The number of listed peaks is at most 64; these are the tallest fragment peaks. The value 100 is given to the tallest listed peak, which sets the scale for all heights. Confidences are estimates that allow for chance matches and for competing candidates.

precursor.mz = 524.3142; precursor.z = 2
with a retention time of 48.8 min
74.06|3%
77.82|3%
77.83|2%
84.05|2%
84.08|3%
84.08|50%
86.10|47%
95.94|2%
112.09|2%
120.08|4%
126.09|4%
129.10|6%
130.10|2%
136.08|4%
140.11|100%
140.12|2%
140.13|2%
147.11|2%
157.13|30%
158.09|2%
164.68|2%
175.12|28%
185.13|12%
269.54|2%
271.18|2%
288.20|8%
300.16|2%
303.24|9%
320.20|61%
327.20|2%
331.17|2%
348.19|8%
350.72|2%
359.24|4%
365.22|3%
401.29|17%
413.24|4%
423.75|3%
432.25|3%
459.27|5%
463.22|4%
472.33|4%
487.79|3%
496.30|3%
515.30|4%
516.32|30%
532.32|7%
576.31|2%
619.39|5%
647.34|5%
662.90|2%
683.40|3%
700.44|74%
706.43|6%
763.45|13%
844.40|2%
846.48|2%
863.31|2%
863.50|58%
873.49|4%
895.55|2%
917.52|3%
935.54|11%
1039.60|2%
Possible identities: {"K(prop)YK(prop)DIIR": "70%", "(prop)-KYK(prop)DIIR": "20%"}
The doubt is over which residue is modified.
Protein match: Astrocytic phosphoprotein PEA-15 (PEA15, Q15121) | Taxon: Homo sapiens | Neutral mass: 1046.614 Da
Fragment annotation, assuming the first:
imm(L/I) 86.10
imm(R-NH3) 112.09
imm(Y) 136.08
a1+ 157.13
y1-NH3+ 158.09
y1+ 175.12
y2-NH3+ 271.18
y2+ 288.20
internal K(prop)D 300.16
a2+ 320.20
b2-NH3+ 331.17
b2+ 348.19
y5++ 350.72
y3+ 401.29
internal K(prop)DI 413.24
y6++ 432.25
internal YK(prop)D 463.22
parent-H2O++ 515.30
y4+ 516.32
b3+ 532.32
b4+ 647.34
y5-NH3+ 683.40
y5+ 700.44
y6+ 863.50

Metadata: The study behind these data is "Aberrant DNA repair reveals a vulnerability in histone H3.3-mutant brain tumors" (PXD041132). The analysed material came from Homo sapiens. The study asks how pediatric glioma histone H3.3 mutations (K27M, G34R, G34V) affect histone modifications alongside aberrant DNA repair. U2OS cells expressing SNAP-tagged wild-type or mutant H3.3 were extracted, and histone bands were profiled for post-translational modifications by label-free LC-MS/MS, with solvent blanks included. Conditions of this sample: strain: U2OS; material: cells (histone gel bands from total extract). The digesting enzyme was trypsin. MS2 spectra: HCD, acquired on Q Exactive HF.